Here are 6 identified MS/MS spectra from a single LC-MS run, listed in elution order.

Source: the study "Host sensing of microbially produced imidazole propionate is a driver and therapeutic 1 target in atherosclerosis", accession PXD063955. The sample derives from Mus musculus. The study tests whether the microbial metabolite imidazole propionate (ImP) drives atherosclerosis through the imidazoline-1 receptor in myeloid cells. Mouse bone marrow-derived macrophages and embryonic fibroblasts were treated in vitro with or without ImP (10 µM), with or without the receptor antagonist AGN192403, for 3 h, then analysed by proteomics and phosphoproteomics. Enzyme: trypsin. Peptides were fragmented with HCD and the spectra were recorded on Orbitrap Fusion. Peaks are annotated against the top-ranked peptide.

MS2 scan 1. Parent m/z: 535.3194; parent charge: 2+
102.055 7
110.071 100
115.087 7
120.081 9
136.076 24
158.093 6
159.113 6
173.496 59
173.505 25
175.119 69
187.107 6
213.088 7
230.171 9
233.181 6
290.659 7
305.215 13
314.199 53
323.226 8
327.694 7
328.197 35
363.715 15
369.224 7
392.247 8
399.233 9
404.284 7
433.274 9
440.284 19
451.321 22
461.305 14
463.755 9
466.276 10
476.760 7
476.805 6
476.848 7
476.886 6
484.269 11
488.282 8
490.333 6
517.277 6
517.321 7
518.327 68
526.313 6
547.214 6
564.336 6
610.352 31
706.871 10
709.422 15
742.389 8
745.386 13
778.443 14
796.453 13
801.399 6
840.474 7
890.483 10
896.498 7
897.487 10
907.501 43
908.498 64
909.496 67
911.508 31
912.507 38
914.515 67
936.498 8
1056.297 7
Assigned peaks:
y(1)	175.119
b(1)	392.247
b(3)	610.352
b(4)	709.422
b(5)	796.453
y(1)-NH3	158.093
b(5)-H2O	778.443
precursor-H2O^2+	526.313
immonium F	120.081
cleaved tag	305.215
Interpretation: (tmtpro)-SFAVSVR
Probability correct: 0.90

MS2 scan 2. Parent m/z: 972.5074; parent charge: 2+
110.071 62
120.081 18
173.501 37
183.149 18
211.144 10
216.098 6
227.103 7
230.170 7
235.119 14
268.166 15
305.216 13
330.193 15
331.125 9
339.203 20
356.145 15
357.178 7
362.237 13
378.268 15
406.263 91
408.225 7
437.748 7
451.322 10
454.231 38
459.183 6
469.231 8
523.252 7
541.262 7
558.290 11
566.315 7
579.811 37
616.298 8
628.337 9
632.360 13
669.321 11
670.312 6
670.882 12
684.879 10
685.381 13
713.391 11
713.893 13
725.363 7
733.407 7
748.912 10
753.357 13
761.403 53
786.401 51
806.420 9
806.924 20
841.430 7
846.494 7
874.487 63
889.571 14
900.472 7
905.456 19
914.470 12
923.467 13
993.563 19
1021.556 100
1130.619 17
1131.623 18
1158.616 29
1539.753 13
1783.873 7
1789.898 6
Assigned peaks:
y(8)	786.401
y(9)	923.467
b(1)	406.263
b(3)	632.360
b(4)	761.403
b(5)	874.487
b(6)	1021.556
b(7)	1158.616
b(7)^2+	579.811
b(8)^2+	628.337
b(9)^2+	684.879
b(10)^2+	713.391
b(11)^2+	748.912
b(12)^2+	806.420
y(9)-H2O	905.456
a(1)	378.268
a(4)	733.407
a(5)	846.494
a(6)	993.563
a(7)	1130.619
int. PL-CO	183.149
int. PL	211.144
int. SQ	216.098
int. PE	227.103
int. HP	235.119
int. PLG	268.166
int. DSQ	331.125
int. PLGA	339.203
int. PEE	356.145
int. LGAD	357.178
int. PLGAD	454.231
int. PEEL	469.231
int. PLGADS	541.262
int. PEELF	616.298
int. PEELFH	753.357
immonium H	110.071
immonium F	120.081
cleaved tag	305.216
b(9)^2+ 13C	685.381
b(10)^2+ 13C	713.893
a(7) 13C	1131.623
Interpretation: (tmtpro)-TPEELFHPLGADSQV
Probability correct: 0.99

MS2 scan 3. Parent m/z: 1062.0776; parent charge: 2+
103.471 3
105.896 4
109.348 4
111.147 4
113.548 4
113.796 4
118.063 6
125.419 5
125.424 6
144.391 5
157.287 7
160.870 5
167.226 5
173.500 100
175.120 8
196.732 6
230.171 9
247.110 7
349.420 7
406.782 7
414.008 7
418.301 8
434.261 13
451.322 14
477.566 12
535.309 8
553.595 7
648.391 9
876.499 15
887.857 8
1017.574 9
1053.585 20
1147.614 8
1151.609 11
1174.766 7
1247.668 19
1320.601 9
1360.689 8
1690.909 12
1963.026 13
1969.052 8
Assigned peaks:
y(1)	175.120
y(11)	1017.574
y(13)	1247.668
b(1)	434.261
b(2)	535.309
b(3)	648.391
b(5)	876.499
Interpretation: (tmtpro)-ETLLDTELASAAAGTSLR
Probability correct: 0.90

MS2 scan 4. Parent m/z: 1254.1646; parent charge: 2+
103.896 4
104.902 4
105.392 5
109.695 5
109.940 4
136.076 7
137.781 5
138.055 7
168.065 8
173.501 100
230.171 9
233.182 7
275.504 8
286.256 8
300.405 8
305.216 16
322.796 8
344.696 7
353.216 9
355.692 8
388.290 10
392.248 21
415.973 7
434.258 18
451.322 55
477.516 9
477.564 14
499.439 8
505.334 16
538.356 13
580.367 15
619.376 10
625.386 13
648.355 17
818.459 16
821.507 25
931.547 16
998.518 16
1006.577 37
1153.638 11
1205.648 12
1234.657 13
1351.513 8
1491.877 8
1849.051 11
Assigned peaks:
y(1)	451.322
y(2)	580.367
y(6)	1006.577
y(7)	1153.638
b(1)	392.248
b(2)	505.334
b(3)	619.376
b(6)	998.518
immonium Y	136.076
cleaved tag	305.216
Interpretation: (tmtpro)-SINYSELDQFPSELEK(tmtpro)
Probability correct: 0.99

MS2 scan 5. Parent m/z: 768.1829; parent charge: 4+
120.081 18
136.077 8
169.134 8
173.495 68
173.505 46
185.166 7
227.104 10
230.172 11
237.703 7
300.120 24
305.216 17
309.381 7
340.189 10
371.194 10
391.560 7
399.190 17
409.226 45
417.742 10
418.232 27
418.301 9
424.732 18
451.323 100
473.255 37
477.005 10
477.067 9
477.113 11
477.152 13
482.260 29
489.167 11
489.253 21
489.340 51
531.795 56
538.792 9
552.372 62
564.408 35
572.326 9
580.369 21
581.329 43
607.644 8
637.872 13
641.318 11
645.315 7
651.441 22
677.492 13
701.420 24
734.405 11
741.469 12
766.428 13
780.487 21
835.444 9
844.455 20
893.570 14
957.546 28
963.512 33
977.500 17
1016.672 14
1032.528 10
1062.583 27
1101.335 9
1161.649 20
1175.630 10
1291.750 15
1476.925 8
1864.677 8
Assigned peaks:
y(1)	451.323
y(2)	564.408
y(3)	677.492
y(6)	1016.672
b(2)	489.340
b(4)	701.420
b(6)	977.500
b(8)	1175.630
int. PEL	340.189
int. ATTP	371.194
int. PDM(ox)E	489.167
immonium F	120.081
cleaved tag	305.216
Interpretation: (tmtpro)-ALPDM(ox)EVVGLNFSSATTPELLLK(tmtpro)
Probability correct: 0.90

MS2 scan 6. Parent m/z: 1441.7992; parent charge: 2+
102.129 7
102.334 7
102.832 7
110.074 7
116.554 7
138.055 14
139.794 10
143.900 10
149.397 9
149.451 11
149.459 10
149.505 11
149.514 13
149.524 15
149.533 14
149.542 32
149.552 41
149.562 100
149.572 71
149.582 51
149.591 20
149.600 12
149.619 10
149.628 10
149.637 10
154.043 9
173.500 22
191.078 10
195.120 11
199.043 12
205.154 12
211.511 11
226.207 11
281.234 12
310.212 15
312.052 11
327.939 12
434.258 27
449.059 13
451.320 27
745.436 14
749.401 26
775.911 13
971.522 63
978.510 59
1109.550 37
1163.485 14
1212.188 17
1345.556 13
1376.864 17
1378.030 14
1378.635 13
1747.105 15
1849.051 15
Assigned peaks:
y(1)	451.320
y(5)	971.522
b(1)	434.258
b(4)	749.401
b(6)	978.510
b(7)	1109.550
int. PLV	310.212
Interpretation: (tmtpro)-EVTDTQMPLVAPVILPEMYK(tmtpro)
Probability correct: 0.90